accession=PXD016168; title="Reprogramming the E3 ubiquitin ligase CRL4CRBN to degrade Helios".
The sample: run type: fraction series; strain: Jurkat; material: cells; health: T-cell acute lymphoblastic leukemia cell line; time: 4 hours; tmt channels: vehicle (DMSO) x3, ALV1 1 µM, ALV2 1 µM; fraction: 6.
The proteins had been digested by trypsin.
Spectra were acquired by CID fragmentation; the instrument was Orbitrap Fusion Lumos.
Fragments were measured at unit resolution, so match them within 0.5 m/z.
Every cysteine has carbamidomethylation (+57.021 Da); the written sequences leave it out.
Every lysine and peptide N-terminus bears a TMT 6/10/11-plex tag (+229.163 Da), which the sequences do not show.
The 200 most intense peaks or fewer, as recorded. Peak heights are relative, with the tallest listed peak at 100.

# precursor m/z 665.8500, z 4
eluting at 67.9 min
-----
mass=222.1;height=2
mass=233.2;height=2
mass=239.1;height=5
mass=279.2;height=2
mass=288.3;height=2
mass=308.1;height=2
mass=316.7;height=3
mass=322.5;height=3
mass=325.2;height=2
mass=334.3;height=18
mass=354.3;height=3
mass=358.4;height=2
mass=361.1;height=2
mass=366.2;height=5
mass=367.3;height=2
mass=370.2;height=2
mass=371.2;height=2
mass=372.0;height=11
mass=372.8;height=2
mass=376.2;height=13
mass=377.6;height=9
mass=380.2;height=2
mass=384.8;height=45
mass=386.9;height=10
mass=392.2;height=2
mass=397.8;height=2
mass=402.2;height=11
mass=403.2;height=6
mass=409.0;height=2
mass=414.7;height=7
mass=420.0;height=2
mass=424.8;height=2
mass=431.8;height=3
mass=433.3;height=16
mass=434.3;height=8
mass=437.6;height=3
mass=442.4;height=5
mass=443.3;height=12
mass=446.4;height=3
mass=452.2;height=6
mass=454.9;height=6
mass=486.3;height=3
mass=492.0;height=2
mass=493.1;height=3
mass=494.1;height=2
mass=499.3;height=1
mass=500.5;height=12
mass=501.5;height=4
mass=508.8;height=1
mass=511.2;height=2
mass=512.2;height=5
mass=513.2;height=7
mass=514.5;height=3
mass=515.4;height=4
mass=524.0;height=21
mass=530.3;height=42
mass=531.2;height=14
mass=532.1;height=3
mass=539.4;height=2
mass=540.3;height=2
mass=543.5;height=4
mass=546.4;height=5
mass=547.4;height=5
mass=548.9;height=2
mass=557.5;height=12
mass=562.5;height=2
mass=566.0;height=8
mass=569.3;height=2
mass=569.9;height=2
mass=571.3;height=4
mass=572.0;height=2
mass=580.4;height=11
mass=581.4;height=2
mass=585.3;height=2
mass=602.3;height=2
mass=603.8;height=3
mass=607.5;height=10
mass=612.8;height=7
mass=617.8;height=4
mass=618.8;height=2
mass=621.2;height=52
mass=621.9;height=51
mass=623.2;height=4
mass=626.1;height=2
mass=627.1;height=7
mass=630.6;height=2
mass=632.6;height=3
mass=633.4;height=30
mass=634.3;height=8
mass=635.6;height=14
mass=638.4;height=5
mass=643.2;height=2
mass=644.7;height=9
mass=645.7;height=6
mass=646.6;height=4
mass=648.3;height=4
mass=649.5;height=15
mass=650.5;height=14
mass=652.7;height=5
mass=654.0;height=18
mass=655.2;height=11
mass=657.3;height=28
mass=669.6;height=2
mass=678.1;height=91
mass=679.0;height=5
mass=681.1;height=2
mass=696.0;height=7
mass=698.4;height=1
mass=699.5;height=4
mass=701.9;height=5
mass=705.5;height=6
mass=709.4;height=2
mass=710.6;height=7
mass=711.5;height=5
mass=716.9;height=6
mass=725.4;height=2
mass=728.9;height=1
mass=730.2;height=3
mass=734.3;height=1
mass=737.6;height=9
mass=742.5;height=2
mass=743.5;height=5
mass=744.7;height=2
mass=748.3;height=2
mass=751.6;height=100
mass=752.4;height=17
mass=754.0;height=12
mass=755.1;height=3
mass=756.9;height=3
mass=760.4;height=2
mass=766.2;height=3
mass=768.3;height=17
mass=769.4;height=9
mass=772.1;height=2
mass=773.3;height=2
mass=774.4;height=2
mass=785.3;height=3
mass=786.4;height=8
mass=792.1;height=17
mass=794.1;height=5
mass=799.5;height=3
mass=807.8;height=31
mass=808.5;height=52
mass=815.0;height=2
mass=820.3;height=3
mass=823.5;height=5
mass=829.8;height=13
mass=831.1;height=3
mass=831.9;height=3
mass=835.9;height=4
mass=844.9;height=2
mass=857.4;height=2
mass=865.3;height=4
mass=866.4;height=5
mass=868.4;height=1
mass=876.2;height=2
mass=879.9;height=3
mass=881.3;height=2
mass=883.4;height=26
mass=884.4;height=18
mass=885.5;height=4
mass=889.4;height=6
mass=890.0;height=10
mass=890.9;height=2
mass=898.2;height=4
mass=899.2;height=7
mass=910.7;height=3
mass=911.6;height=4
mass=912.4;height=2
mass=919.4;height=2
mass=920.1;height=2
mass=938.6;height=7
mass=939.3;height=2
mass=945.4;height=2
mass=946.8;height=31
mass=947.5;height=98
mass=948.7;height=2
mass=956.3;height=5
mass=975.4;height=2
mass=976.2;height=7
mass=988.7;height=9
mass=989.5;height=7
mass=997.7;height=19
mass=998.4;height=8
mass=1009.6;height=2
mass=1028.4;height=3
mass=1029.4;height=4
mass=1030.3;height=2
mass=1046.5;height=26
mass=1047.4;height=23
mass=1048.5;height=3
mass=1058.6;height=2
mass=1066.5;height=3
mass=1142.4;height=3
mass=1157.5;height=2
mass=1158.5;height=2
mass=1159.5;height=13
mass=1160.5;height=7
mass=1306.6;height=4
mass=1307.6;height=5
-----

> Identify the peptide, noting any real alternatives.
{"RQEELNNQLFLYDTHQNLR": "almost certain, 99%"}

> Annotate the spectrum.
751.6 is b10 2+, 678.1 is b9 2+, 621.2 is b8 2+, 384.8 is y6 2+, 530.3 is y4, 946.8 is b13 2+, 807.8 is b11 2+, 883.4 is y7, 1046.5 is y8, 524.0 is y8 2+, 997.7 is b14 2+, 334.3 is y5 2+, 884.4 is y7 isotope, 654.0 is y10 2+, 768.3 is y6, 531.2 is y4 isotope, 829.8 is b18 3+, 1159.5 is y9, 557.5 is b7 2+, 754.0 is b16 3+, 500.5 is b6 2+, 443.3 is b5 2+, 402.2 is y3, 580.4 is y9 2+, 386.9 is b4 2+, 769.4 is y6 isotope, 988.7 is b14-H2O 2+, 1160.5 is y9 isotope, 1306.6 is y10, 288.3 is y2

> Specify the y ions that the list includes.
y2, y3, y4, y5, y6, y7, y8, y9 and y10.

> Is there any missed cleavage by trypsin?
Missed cleavages: 1; C-terminal to R1.

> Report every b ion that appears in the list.
b4, b5, b6, b7, b8, b9, b10, b11, b13, b14, b16 and b18.

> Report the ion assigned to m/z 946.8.
Ion b13 2+ is the peak at m/z 946.8: the first 13 residues (RQEELNNQLFLYD), charge 2+.